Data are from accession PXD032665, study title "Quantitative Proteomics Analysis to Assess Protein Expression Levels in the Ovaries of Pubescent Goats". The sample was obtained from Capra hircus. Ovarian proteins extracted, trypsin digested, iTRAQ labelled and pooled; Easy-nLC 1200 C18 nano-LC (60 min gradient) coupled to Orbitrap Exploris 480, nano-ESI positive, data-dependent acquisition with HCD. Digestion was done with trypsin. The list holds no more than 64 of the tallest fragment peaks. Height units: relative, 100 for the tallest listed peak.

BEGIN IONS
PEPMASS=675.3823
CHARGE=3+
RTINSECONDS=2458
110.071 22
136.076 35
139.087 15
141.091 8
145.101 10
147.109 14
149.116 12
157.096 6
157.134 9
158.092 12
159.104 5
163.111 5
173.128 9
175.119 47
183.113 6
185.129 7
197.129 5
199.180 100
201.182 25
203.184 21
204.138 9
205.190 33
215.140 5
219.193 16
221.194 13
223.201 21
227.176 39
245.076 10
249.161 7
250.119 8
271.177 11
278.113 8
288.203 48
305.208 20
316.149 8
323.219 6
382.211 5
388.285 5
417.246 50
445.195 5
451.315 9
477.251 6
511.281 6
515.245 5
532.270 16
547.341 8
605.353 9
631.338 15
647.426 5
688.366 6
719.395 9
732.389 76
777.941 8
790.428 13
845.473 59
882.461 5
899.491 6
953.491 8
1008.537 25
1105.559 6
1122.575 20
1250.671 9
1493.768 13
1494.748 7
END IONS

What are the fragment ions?
175.119 is y1, 288.203 is y2, 417.246 is y3, 532.270 is y4, 631.338 is y5, 732.389 is y6, 845.473 is y7, 1008.537 is y8, 1122.575 is y9, 777.941 is y10++, 899.491 is y13++, 227.176 is b2, 158.092 is y1-NH3, 271.177 is y2-NH3, 515.245 is y4-NH3, 1105.559 is y9-NH3, 199.180 is a2, 157.134 is LA-CO internal, 185.129 is LA internal, 197.129 is IT-H2O internal, 215.140 is IT internal, 245.076 is DE internal, 250.119 is NY-CO internal, 278.113 is NY internal, 316.149 is TVD internal, 445.195 is TVDE internal, 605.353 is GDK(itraq8) internal, 719.395 is GDK(itraq8)N internal, 136.076 is imm. Y

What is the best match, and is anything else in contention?
ILAGDK(itraq8)NYITVDELR
Match confidence: firm

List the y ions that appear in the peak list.
y1, y2, y3, y4, y5, y6, y7, y8, y9, y10 and y13.

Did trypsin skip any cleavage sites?
1: after K6.

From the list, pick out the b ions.
b2.

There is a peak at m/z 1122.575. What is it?
m/z 1122.575, ion y9, the last 9 residues (NYITVDELR), charge 1+.